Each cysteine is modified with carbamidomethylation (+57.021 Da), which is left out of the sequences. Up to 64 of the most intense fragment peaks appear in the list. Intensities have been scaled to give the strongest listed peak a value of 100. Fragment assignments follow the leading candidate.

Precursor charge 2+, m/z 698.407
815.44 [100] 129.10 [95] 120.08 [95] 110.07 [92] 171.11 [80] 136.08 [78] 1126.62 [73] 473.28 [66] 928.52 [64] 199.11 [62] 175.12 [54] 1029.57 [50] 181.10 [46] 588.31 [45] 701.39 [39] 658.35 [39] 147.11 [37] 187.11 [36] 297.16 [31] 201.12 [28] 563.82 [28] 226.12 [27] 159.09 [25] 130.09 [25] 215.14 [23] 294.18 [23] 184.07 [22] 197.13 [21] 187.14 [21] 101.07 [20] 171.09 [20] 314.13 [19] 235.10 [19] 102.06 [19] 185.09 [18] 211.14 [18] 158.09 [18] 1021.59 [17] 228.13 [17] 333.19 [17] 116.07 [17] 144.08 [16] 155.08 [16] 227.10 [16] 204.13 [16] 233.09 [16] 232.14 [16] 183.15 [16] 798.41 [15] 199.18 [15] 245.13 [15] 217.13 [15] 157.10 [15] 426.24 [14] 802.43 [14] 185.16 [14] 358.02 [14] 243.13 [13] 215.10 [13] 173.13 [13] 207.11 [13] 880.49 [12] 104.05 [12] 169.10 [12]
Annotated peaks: 175.12 y1 | 232.14 y2 | 473.28 y4 | 588.31 y5 | 701.39 y6 | 815.44 y7 | 928.52 y8 | 1029.57 y9 | 1126.62 y10 | 563.82 y10(2+) | 171.11 b2 | 158.09 y1-17 | 798.41 y7-17 | 426.24 int(PTIN) | 101.07 imm Q
Proposed sequence: LGVPTINLDLQGR
Estimated probability: 90%
Runners-up: none
PTMs: none
Protein: Pre-mRNA-splicing factor (NCU07866, Q7SBU3)
Organism: Neurospora crassa
Neutral mass: 1394.799 Da

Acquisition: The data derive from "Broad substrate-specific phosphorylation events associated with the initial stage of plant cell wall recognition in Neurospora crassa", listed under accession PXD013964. Species: Neurospora crassa. Experimental condition: strain: FGSC 2489; genotype: wild type; medium: Vogel's salts, pre-grown on 2% sucrose; treatment: glucomannodextrins; dose: 2 mM; time: 2 minute. The digestion used trypsin. Acquired on Q Exactive.